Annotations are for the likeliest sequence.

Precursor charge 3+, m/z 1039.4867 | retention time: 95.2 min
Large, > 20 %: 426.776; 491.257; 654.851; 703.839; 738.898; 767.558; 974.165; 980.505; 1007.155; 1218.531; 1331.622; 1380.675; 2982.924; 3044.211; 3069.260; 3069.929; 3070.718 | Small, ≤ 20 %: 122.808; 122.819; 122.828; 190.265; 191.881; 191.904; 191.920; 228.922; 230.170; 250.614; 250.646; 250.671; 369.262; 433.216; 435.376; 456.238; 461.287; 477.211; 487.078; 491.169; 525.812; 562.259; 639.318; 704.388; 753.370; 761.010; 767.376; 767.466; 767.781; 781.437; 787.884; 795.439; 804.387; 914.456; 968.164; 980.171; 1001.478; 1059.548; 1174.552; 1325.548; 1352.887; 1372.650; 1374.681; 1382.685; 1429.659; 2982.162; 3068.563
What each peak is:
| m/z | ion |
|---|---|
| 433.216 | y4 |
| 562.259 | y5 +E |
| 804.387 | y7 +IE |
| 1218.531 | y11 |
| 1331.622 | y12 +L |
| 369.262 | b1²⁺ +[+304.2071]-K[+304.2071] |
| 426.776 | b2²⁺ +D |
| 639.318 | b5²⁺ +S[+79.9663]EE |
| 703.839 | b6²⁺ +E |
| 753.370 | b7²⁺ +V |
| 461.287 | b3-H3PO4²⁺ |
| 525.812 | b4-H3PO4²⁺ |
| 654.851 | b6-H3PO4²⁺ |
| 704.388 | b7-H3PO4²⁺ |
| 787.884 | b8-H3PO4²⁺ |
Call: [+304.2071]-K[+304.2071]DS[+79.9663]EEEVS[+79.9663]LLGNQDIEEGNSR
Confidence: almost certain
Error: +4.4 ppm
Intensity explained: 22%
Bonds covered: 10 of 20
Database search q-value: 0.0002
Protein match: V-type proton ATPase 116 kDa subunit a 2 (Atp6v0a2, P15920)
Protein positions: 693-713
Precursor neutral mass: 3115.438 Da
Order not shown by the fragments: S3-E5, S8-L9, G11-D14, I15-E16, G18-R21

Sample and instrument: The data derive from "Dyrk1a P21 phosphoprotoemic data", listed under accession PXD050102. Taxonomy: Mus musculus. Protease: trypsin. The mass spectrometer used was Orbitrap Fusion, with HCD as the fragmentation method.